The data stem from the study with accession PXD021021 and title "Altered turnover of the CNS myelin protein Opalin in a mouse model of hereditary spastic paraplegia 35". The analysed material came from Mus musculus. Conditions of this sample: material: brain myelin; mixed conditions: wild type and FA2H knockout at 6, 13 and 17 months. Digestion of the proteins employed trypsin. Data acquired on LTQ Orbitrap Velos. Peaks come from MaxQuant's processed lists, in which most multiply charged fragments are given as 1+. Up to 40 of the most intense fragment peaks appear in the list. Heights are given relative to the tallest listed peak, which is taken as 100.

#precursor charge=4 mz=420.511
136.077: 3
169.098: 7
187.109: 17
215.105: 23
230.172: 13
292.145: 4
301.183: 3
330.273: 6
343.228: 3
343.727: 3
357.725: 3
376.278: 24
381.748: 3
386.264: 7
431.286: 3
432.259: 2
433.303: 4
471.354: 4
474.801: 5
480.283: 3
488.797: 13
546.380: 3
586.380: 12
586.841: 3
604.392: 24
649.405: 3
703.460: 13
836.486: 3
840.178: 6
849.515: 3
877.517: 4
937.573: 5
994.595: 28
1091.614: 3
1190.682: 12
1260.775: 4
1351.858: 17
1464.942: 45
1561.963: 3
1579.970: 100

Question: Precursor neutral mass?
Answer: First m/z − 1.00728, then × 4: 1678.015 Da.

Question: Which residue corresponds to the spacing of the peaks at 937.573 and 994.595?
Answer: The two peaks differ by 57.022; this matches glycine (G), residue mass 57.021.

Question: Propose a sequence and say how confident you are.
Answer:
- VDLK(+229.16)GPHVDLK(+229.16), 0.99

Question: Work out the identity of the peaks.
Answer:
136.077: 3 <?>
169.098: 7 <?>
187.109: 17 <a2>
215.105: 23 <b2>
230.172: 13 <intact tag>
292.145: 4 <internal GPH>
301.183: 3 <?>
330.273: 6 <?>
343.228: 3 <b4(2+)>
343.727: 3 <?>
357.725: 3 <?>
376.278: 24 <y1>
381.748: 3 <?>
386.264: 7 <?>
431.286: 3 <?>
432.259: 2 <?>
433.303: 4 <?>
471.354: 4 <y2-H2O>
474.801: 5 <?>
480.283: 3 <b7-NH3(2+)>
488.797: 13 <b7(2+)>
546.380: 3 <?>
586.380: 12 <y3-H2O>
586.841: 3 <b9-H2O(2+)>
604.392: 24 <y3>
649.405: 3 <internal K(+229.16)GPH>
703.460: 13 <y4>
836.486: 3 <?>
840.178: 6 <?>
849.515: 3 <?>
877.517: 4 <?>
937.573: 5 <y6>
994.595: 28 <y7>
1091.614: 3 <?>
1190.682: 12 <b9>
1260.775: 4 <?>
1351.858: 17 <y8>
1464.942: 45 <y9>
1561.963: 3 <y10-H2O>
1579.970: 100 <y10>

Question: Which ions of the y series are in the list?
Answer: y1, y3, y4, y6, y7, y8, y9 and y10.

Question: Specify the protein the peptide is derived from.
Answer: AHNAK nucleoprotein 2 (Ahnak2, A0A7N9VR94), residues 603 to 613.